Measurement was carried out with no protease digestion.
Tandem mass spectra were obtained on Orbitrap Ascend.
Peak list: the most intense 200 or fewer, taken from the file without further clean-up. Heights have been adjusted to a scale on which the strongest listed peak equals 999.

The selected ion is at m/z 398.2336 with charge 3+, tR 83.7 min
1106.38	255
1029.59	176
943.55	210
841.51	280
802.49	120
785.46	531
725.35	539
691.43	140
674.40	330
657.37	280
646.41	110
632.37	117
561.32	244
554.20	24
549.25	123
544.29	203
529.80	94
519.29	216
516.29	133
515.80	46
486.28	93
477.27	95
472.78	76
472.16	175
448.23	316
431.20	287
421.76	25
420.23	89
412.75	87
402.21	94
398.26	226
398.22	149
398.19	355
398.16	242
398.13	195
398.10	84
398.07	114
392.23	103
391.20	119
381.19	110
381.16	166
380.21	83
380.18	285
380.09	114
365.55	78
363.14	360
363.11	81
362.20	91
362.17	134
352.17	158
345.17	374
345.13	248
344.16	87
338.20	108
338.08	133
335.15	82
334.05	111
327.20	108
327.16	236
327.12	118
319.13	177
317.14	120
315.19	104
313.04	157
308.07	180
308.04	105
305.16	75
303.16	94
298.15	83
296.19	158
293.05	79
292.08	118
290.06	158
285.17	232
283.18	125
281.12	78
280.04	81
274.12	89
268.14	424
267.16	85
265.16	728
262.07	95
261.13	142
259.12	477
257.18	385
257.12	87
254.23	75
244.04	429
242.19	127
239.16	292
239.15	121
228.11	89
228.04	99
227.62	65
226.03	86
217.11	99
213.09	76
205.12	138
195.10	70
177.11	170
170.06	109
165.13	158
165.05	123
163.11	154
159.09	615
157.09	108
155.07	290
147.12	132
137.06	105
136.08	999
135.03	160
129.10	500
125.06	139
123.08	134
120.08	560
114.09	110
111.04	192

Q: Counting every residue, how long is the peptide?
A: Its length is 9 residues.

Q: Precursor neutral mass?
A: Result 1191.679 Da; calc: (m/z − 1.00728) × 3.

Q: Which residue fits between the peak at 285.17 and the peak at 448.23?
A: It works out to 163.06, which fits tyrosine (Y) (residue mass 163.06).

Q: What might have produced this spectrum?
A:
* QRYLLKWSV: 0.99

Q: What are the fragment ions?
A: [(136.08, "imm Y"), (159.09, "imm W"), (205.12, "y2"), (257.18, "a2"), (268.14, "b2-NH3"), (285.17, "b2"), (391.20, "y3"), (392.23, "precursor-H2O+++"), (402.21, "internal KWS"), (420.23, "a3"), (431.20, "b3-NH3"), (448.23, "b3"), (486.28, "b7-NH3++"), (519.29, "y4"), (529.80, "b8-NH3++"), (544.29, "b4-NH3"), (561.32, "b4"), (632.37, "y5"), (646.41, "a5"), (657.37, "b5-NH3"), (674.40, "b5"), (785.46, "b6-NH3"), (802.49, "b6")]